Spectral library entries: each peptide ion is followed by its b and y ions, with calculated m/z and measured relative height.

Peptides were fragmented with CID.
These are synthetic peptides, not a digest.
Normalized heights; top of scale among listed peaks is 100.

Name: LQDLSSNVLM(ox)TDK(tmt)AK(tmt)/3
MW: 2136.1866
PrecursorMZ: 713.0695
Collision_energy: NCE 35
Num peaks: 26
242.150 6 b(2)
357.177 12 b(3)
376.276 10 y(1)
402.789 9 y(3)++
447.313 7 y(2)
460.302 7 y(4)++
470.261 4 b(4)
510.826 10 y(5)++
557.293 4 b(5)
584.344 17 y(6)++
640.886 27 y(7)++
644.325 3 b(6)
690.420 17 y(8)++
747.442 20 y(9)++
758.368 3 b(7)
790.958 42 y(10)++
804.571 3 y(3)
834.474 76 y(11)++
845.948 2 b(13)++
857.436 6 b(8)
881.466 9 b(14)++
891.016 22 y(12)++
948.529 100 y(13)++
970.520 2 b(9)
1012.559 1 y(14)++
1020.645 1 y(5)

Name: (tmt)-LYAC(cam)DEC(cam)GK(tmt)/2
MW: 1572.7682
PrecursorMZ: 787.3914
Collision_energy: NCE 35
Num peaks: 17
343.254 43 b(1)
376.276 13 y(1)
433.297 15 y(2)
506.318 44 b(2)
577.355 31 b(3)
593.328 34 y(3)
616.268 2 y(8)++
722.370 100 y(4)
737.385 15 b(4)
837.397 22 y(5)
852.412 99 b(5)
981.455 23 b(6)
997.428 36 y(6)
1068.465 51 y(7)
1141.486 7 b(7)
1198.507 6 b(8)
1231.528 62 y(8)

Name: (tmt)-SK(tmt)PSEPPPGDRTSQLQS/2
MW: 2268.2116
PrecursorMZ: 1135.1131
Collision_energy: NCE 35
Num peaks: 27
668.387 1 b(9)++
674.460 18 b(2)
706.344 1 y(13)++
725.901 2 b(10)++
771.513 1 b(3)
803.951 3 b(11)++
819.432 30 y(7)
854.475 2 b(12)++
858.545 4 b(4)
897.991 4 b(13)++
934.459 1 y(8)
962.020 6 b(14)++
977.016 4 y(16)++
987.588 75 b(5)
991.480 2 y(9)
1018.562 11 b(15)++
1082.592 32 b(16)++
1084.640 9 b(6)
1088.533 7 y(10)
1181.693 2 b(7)
1185.586 5 y(11)
1278.746 1 b(8)
1282.639 100 y(12)
1450.794 22 b(10)
1498.713 2 y(14)
1595.766 27 y(15)
1953.024 1 y(16)

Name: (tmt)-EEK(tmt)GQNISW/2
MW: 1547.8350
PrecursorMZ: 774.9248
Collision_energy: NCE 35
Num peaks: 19
292.129 2 y(2)
359.213 10 b(1)
451.771 2 b(4)++
488.255 9 b(2)
515.800 12 b(5)++
531.301 1 y(7)++
572.822 81 b(6)++
595.822 2 y(8)++
629.364 68 b(7)++
647.315 1 y(5)
672.880 100 b(8)++
704.336 4 y(6)
845.513 4 b(3)
902.535 1 b(4)
1030.593 4 b(5)
1061.594 6 y(7)
1144.636 4 b(6)
1190.637 6 y(8)
1257.720 2 b(7)

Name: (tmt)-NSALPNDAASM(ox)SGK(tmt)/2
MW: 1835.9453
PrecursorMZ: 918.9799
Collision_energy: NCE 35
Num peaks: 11
431.245 23 b(2)
502.282 54 b(3)
520.329 8 y(3)
615.366 100 b(4)
754.397 8 y(5)
896.471 46 y(7)
941.489 77 b(7)
1012.526 8 b(8)
1083.563 8 b(9)
1222.594 77 y(10)
1335.678 8 y(11)

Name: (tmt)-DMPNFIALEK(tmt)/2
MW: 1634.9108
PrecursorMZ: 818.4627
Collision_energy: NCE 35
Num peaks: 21
345.197 44 b(1)
376.276 24 y(1)
475.300 3 y(6)++
476.238 35 b(2)
505.318 19 y(2)
573.290 3 b(3)
580.847 2 y(8)++
618.402 26 y(3)
646.368 1 y(9)++
687.333 13 b(4)
689.440 50 y(4)
802.524 22 y(5)
834.402 27 b(5)
947.486 37 b(6)
949.592 10 y(6)
1018.523 25 b(7)
1063.635 8 y(7)
1131.607 20 b(8)
1160.688 100 y(8)
1260.650 25 b(9)
1291.728 25 y(9)

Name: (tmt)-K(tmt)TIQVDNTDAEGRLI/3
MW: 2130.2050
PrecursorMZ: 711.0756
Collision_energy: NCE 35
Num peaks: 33
229.658 7 y(4)++
294.218 2 b(1)++
329.698 2 y(6)++
344.742 4 b(2)++
387.211 6 y(7)++
401.287 8 y(3)
458.309 10 y(4)
465.313 14 b(4)++
514.847 9 b(5)++
572.361 30 b(6)++
587.351 12 y(5)
601.804 4 y(11)++
629.382 38 b(7)++
658.388 30 y(6)
665.833 8 y(12)++
679.906 100 b(8)++
688.476 18 b(2)
722.376 2 y(13)++
737.419 34 b(9)++
773.415 15 y(7)
801.560 3 b(3)
837.459 14 b(11)++
865.970 11 b(12)++
874.463 11 y(8)
929.618 3 b(4)
944.020 4 b(13)++
988.506 48 y(9)
1000.562 2 b(14)++
1028.687 1 b(5)
1103.533 3 y(10)
1143.714 1 b(6)
1202.601 3 y(11)
1330.660 2 y(12)